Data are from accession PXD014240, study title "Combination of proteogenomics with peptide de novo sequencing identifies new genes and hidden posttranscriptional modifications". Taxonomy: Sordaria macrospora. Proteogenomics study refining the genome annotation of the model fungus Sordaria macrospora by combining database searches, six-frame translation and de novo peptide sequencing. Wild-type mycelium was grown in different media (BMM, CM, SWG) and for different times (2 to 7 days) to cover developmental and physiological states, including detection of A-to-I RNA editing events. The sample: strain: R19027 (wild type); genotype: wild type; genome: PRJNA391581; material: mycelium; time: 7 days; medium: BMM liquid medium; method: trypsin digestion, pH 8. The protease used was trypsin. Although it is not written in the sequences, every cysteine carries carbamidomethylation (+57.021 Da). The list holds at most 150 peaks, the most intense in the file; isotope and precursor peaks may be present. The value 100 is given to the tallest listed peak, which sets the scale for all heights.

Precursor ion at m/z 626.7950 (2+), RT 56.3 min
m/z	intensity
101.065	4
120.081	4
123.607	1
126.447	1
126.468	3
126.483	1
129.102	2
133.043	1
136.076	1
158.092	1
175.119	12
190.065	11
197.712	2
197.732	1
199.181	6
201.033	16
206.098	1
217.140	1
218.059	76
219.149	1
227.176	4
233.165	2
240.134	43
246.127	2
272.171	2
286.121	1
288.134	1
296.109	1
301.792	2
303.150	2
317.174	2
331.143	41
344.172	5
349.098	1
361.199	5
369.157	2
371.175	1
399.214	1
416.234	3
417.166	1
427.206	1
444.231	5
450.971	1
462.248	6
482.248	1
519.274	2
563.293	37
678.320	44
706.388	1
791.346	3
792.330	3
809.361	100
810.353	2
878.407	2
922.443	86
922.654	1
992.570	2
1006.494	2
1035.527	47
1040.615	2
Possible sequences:
- GCLLMDTTWR (99%)
Elemental formula: C53H85N15O16S2
Monoisotopic mass: 1251.5740 Da
Precursor error: +1.1 ppm
Explained intensity: 81%
Bonds covered: 8 of 9
Protein's organism: Sordaria macrospora
Annotated peaks: 809.36 y6 | 922.44 y7 | 218.06 b2 | 1035.53 y8 | 678.32 y5 | 331.14 b3 | 563.29 y4 | 175.12 y1 | 190.07 a2 | 199.18 internal LL-CO | 462.25 y3 | 444.23 b4 | 344.17 y2-NH3 | 361.20 y2 | 227.18 internal LL | 791.35 b7 | 416.23 a4 | 792.33 y6-NH3 | 303.15 a3 | 158.09 y1-NH3 | 288.13 internal TW | 133.04 C(cam) immonium